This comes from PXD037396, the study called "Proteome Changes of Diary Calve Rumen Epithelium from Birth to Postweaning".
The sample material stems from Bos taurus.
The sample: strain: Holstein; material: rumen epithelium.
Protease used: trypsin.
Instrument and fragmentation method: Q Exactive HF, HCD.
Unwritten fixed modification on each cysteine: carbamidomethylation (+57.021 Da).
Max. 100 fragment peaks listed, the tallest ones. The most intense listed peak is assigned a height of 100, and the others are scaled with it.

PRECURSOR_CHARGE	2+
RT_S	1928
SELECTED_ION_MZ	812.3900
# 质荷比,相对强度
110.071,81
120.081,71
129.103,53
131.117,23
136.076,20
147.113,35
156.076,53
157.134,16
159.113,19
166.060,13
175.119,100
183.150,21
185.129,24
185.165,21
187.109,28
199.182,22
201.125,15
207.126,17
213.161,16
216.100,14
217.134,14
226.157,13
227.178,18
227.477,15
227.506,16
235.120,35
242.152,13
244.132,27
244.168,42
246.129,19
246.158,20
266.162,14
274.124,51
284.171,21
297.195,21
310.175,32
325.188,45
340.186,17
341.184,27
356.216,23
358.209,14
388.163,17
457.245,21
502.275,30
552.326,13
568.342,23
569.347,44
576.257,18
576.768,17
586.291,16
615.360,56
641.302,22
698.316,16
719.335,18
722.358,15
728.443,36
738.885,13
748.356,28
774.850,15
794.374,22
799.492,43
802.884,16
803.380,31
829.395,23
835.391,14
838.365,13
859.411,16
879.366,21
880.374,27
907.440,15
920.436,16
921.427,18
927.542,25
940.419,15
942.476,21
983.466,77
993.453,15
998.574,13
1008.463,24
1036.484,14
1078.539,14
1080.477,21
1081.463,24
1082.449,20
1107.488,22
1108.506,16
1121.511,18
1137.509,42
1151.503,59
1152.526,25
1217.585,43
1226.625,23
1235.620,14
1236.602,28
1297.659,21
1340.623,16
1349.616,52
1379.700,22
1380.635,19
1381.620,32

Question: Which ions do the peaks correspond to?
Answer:
110.071 imm(H)
129.103 y1-H2O
136.076 imm(Y)
147.113 y1
159.113 a2
187.109 b2
244.132 b3
266.162 y2-H2O
284.171 y2
641.302 b6
719.335 y11++
803.380 prec-H2O++
983.466 y7
1217.585 y9
1340.623 b11
1380.635 y10

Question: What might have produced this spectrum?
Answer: SVGYPHPEWTWHK
P(correct): 99%

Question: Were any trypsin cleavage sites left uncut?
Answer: Zero.